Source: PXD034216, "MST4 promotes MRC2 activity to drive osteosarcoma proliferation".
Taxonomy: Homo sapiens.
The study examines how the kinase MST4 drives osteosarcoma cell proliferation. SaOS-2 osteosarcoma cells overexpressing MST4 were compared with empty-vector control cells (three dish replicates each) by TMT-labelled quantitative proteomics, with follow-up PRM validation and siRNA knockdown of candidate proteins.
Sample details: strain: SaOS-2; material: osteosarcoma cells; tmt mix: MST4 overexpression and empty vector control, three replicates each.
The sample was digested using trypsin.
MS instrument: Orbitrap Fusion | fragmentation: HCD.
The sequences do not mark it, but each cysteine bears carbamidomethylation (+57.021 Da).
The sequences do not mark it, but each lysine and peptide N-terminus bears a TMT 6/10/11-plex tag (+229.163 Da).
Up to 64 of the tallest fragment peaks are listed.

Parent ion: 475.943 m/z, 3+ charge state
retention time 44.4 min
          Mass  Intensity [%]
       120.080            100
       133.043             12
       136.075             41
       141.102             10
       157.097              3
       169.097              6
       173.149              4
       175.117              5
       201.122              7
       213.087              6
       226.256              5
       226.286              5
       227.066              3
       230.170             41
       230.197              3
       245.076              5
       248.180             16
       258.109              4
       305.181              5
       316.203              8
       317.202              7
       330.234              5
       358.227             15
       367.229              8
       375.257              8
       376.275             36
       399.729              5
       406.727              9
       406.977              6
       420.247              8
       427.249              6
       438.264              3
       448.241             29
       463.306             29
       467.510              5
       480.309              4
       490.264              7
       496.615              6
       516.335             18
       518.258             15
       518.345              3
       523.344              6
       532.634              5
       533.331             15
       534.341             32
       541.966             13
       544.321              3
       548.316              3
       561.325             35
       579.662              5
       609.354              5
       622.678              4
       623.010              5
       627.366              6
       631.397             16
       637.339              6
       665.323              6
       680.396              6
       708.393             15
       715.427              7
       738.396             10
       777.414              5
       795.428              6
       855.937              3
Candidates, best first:
  SMIFSPASK (very high, 99%)
Molecular formula: C59[13C]8H110N12[15N]2O17S | Explained intensity: 57% | Cleavages seen: 8 of 8 | Source protein: Stromal interaction molecule 2 (STIM2, Q9P246) | Precursor neutral mass: 1424.807 Da | Residues the ladder does not order: none
Peaks accounted for: 120.08: Imm-F, 230.17: intact tag, 376.28: y_1, 561.33: b_3, 534.34: y_3, 448.24: b_2, 463.31: y_2, 516.34: y_3-18, 631.40: y_4, 533.33: a_3, 708.39: b_4, 141.10: internal PA-28, 420.25: a_2, 316.20: y_4^2, 317.20: b_1, 169.10: internal PA, 680.40: a_4, 795.43: b_5, 777.41: b_5-18